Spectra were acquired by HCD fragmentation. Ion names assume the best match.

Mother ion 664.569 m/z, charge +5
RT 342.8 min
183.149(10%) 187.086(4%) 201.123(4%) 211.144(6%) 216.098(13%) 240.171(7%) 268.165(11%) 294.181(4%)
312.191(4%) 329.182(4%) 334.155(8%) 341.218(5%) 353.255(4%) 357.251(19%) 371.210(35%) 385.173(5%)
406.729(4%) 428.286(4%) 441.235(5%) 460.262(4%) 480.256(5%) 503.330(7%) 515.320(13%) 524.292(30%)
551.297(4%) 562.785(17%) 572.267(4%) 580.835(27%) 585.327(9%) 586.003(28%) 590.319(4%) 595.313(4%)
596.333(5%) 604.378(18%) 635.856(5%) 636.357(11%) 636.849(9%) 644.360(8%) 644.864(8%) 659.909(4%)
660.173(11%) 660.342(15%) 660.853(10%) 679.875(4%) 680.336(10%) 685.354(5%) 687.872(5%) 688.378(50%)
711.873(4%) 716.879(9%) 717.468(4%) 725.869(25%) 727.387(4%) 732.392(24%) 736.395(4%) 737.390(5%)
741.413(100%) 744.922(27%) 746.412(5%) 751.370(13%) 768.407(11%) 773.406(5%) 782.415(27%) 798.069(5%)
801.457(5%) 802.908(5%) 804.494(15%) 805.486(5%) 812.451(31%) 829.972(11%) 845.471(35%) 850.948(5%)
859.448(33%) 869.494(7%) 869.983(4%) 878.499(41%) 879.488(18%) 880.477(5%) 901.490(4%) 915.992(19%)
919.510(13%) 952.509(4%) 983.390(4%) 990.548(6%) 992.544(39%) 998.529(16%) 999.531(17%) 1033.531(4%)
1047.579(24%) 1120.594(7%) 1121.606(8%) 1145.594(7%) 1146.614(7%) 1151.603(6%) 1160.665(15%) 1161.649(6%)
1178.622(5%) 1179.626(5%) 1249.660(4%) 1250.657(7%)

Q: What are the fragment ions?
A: 503.330 is y4, 604.378 is y5 +T, 717.468 is y6 +L, 804.494 is y7 +S, 919.510 is y8 +D, 460.262 is y8++, 990.548 is y9 +A, 1047.579 is y10 +G, 524.292 is y10++, 1160.665 is y11 +L, 580.835 is y11++, 644.864 is y12++ +Q, 688.378 is y13++ +S, 744.922 is y14++ +L, 801.457 is y15++ +I, 829.972 is y16++ +G, 878.499 is y17++ +P, 586.003 is y17+++, 480.256 is b5, 551.297 is b6 +A, 680.336 is b7 +E, 751.370 is b8 +A, 660.342 is b13++, 725.869 is b14++ +M, 782.415 is b15++ +L, 859.448 is b17++ +PG, 915.992 is b18++ +I, 294.181 is y5-NH3++, 635.856 is y12-H2O++, 636.357 is y12-NH3++, 679.875 is y13-NH3++, 869.494 is y17-H2O++, 869.983 is y17-NH3++, 268.165 is b3-H2O, 773.406 is b15-H2O++, 1249.660 is b25-NH3++, 183.149 is int. PI-CO, 201.123 is int. LS, 211.144 is int. PI, 216.098 is int. SQ, 312.191 is int. PIT, 329.182 is int. EAK, 441.235 is int. PITE, 685.354 is int. PITEML

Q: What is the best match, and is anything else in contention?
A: AITGHAEAKPITEMLPGILSQLGADSLTSLRK (secure, 99%)